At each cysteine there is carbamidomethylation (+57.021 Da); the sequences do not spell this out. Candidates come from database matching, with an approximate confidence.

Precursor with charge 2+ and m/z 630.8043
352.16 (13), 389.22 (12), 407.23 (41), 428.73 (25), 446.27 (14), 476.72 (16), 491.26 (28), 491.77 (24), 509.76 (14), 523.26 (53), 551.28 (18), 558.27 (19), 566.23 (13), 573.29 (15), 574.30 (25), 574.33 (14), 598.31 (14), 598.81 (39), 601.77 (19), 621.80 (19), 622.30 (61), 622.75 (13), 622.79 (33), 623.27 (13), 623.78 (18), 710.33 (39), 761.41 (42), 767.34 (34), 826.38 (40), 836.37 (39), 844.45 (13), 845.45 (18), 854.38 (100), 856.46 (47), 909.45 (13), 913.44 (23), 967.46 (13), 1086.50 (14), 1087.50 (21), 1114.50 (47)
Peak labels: 389.22 -> y3-H2O | 407.23 -> y3 | 551.28 -> y5 | 621.80 -> precursor-H2O 2+ | 622.30 -> precursor-NH3 2+ | 710.33 -> b6 | 767.34 -> b7 | 826.38 -> a8 | 836.37 -> b8-H2O | 854.38 -> b8 | 1086.50 -> a10 | 1114.50 -> b10
Likeliest peptide: GGYRFEGSPYK (confidence 0.90)
Theoretical neutral mass: 1259.5935 Da
Mass error: +0.4 ppm
Bond coverage: 4 of 10
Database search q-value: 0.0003
Measured neutral mass: 1259.594 Da
Order taken from the database: G1-E6, P9-Y10

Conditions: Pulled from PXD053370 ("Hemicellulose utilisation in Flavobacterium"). Species sampled: Flavobacterium sp. F52. Recorded for this sample: strain: DSM2064 (UW101); material: whole cells; medium: minimal A medium with xyloglucan. Cleavage enzyme: trypsin. Measurements were performed with Orbitrap Fusion as the instrument.